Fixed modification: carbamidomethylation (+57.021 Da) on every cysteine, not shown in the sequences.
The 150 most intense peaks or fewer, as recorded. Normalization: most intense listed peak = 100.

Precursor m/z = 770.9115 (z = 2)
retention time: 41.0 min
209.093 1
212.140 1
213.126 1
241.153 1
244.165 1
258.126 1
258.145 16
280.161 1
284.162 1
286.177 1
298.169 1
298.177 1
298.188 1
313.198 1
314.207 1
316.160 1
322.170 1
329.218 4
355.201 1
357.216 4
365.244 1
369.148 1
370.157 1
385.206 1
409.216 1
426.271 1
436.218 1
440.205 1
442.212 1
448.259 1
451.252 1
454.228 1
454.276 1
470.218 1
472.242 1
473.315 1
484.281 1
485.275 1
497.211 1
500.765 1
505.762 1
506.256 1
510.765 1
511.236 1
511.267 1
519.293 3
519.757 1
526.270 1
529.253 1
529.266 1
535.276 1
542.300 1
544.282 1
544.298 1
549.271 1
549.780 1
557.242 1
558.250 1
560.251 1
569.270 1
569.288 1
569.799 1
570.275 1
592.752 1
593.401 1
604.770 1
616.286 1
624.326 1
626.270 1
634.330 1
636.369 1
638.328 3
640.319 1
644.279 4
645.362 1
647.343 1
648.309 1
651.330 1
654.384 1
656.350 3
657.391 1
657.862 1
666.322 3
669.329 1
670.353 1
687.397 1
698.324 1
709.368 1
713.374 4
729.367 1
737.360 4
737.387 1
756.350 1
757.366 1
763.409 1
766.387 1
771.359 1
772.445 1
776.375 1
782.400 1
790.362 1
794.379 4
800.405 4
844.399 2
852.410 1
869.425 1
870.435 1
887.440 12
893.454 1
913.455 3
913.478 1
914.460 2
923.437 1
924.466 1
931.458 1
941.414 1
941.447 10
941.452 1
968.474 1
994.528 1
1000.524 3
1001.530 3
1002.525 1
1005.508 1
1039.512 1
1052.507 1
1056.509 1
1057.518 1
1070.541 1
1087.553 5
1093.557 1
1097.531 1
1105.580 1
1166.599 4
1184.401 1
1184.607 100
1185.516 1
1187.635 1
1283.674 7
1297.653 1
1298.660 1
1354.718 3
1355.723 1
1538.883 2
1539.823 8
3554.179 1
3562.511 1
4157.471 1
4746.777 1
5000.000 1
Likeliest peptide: SVAVPSISSGHAGFPK (confidence 99%)
PTMs: none; Formula: C69H109N19O21; Monoisotopic mass: 1539.8045 Da; Mass error: +2.5 ppm; Explained intensity: 68%; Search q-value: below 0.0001; Neutral mass: 1539.808 Da; Order not shown by the fragments: S1-V2, G13-F14, P15-K16
Fragment ions:
244.165	y2
448.259	y4
519.293	y5
656.350	y6
713.374	y7
800.405	y8
887.440	y9
1000.524	y10
500.765	y10++
1087.553	y11
544.282	y11++
1184.607	y12
1283.674	y13
1354.718	y14
258.145	b3
357.216	b4
654.384	b7
1093.557	b12
1297.653	b14
782.400	y8-H2O
869.425	y9-H2O
535.276	y11-H2O++
1166.599	y12-H2O
636.369	b7-H2O
640.319	b14-H2O++
329.218	a4
284.162	internal-VPS
298.177	internal-PSI
385.206	internal-PSIS
472.242	internal-PSISS
529.266	internal-PSISSG
870.435	y9-H2O iso1
1001.530	y10 iso1
1002.525	y10 iso2
1298.660	b14 iso1
1355.723	y14 iso1

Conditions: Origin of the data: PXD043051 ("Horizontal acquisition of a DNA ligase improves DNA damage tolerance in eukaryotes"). The sample was prepared from Adineta vaga. The sample: material: whole animal soluble protein extract. Peptides were produced with trypsin as the protease. Spectra were acquired on timsTOF Pro.